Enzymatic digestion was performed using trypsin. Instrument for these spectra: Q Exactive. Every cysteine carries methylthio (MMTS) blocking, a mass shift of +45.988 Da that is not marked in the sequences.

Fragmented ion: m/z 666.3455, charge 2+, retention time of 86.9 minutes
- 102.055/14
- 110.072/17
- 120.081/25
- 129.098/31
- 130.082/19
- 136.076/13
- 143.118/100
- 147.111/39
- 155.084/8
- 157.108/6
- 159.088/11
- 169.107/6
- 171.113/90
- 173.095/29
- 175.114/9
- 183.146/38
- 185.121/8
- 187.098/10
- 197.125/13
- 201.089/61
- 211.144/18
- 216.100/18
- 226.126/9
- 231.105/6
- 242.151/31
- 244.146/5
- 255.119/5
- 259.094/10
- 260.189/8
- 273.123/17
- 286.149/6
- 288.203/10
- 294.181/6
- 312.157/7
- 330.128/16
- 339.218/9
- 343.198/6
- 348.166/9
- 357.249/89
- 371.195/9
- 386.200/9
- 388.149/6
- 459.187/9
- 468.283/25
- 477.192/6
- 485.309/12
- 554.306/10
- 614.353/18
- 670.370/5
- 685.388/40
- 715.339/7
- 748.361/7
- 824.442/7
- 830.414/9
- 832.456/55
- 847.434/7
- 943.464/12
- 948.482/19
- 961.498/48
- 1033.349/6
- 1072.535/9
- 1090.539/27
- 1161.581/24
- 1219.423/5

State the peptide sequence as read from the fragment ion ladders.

Converting the precursor at m/z 666.3455 (2+) to neutral mass gives 1330.676 Da.

Starting from water plus a proton (19.018), the y series reads from the C-terminus:
y1 147.111: +128.093 = K
y3 357.249: +210.138 = a gap that fits L/I + P (order open)
y4 485.309: +128.060 = Q
y5 614.353: +129.044 = E
y6 685.388: +71.035 = A
y7 832.456: +147.068 = F
y8 961.498: +129.042 = E
y9 1090.539: +129.041 = E
y10 1161.581: +71.042 = A
Subtracting the last y ion from MH+: 170.10 = a gap that fits A + V, or G + L/I (order open)

b series, reading in from the N-terminus, initial value a proton (1.007):
b2 171.113: +170.106 = a gap that fits A + V, or G + L/I (order open)
b3 242.151: +71.038 = A
b4 371.195: +129.044 = E

The steps fix (170.106 Da)AEEFAEQ(210.138 Da)K, where a mass stands for residues that they leave open.

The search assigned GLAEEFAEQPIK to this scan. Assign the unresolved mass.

The gap of 170.106 is GL, calculated 170.106.
The gap of 210.138 is PI, calculated 210.137.
Calculated mass 1330.677 Da; observed 1330.676 Da.

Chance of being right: 0.99
Peak identities: y1 = 147.111, y3 = 357.249, y4 = 485.309, y5 = 614.353, y6 = 685.388, y6++ = 343.198, y7 = 832.456, y8 = 961.498, y9 = 1090.539, y10 = 1161.581, b2 = 171.113, b3 = 242.151, b4 = 371.195, y4-NH3 = 468.283, y9-H2O = 1072.535, a2 = 143.118, int AE = 201.089, int PI = 211.144, int EE = 259.094, int AEE = 330.128, E immonium = 102.055, F immonium = 120.081